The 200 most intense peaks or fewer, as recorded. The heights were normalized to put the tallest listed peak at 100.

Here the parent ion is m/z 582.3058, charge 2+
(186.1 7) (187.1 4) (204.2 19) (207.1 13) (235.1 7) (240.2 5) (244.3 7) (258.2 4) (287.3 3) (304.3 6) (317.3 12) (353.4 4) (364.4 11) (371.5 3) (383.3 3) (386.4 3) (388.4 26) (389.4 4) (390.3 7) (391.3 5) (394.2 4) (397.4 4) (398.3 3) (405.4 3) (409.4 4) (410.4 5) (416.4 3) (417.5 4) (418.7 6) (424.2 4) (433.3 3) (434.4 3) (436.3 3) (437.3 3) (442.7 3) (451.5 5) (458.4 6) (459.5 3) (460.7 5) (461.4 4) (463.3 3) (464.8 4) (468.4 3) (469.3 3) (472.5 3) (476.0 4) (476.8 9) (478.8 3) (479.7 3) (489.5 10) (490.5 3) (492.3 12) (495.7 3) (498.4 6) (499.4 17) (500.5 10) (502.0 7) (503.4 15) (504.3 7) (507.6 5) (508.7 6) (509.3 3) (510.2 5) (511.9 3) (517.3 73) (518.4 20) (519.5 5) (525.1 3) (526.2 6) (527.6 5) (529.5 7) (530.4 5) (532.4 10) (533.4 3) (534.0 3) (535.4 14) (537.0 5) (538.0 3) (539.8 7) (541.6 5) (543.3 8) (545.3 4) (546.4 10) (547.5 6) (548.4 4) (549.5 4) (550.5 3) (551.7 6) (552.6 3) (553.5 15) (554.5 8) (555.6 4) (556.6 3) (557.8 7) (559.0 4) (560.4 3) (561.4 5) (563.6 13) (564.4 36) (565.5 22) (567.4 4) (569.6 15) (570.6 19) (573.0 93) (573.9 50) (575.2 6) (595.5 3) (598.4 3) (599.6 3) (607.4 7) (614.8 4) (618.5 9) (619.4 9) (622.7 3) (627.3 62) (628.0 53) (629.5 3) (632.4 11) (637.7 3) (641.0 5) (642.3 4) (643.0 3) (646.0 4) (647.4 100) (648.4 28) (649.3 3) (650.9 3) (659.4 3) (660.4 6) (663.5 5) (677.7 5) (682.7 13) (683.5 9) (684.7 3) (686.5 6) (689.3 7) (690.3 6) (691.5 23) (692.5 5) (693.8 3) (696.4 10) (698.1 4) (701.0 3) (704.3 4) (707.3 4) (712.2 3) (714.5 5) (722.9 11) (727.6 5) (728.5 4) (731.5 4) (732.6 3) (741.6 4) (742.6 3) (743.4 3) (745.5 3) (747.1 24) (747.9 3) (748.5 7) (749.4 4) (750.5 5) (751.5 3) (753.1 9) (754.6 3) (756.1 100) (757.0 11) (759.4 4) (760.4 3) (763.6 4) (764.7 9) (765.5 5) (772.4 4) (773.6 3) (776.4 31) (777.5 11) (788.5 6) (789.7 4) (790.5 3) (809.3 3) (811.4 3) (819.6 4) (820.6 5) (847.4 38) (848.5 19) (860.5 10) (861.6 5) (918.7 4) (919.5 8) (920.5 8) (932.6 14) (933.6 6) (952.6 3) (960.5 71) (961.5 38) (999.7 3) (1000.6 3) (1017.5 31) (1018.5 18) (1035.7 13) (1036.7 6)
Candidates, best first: {"FREVDEALGK": "99%"}
Monoisotopic mass: 1162.5982 Da | Precursor mass error: -1.0 ppm | Matched intensity: 35% | Bonds covered: 8 of 9 | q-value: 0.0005
Fragment assignments: 204.2 y2, 304.3 b2, 317.3 y3, 388.4 y4, 389.4 y4 isotope, 433.3 b3, 517.3 y5, 518.4 y5 isotope, 532.4 b4, 533.4 b4 isotope, 573.0 precursor-H2O^2+, 632.4 y6, 647.4 b5, 648.4 b5 isotope, 776.4 b6, 777.5 b6 isotope, 847.4 b7, 848.5 b7 isotope, 860.5 y8, 861.6 y8 isotope, 932.6 a8, 960.5 b8, 961.5 b8 isotope, 1017.5 b9, 1018.5 b9 isotope

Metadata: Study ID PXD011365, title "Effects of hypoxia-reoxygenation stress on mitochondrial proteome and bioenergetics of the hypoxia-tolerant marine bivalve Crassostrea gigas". Species: Magallana gigas. Sample details: material: gill mitochondria; extract: phosphoprotein-enriched mitochondrial proteins. Proteins were digested with trypsin. Fragment masses are of low resolution, good to about 0.5 m/z.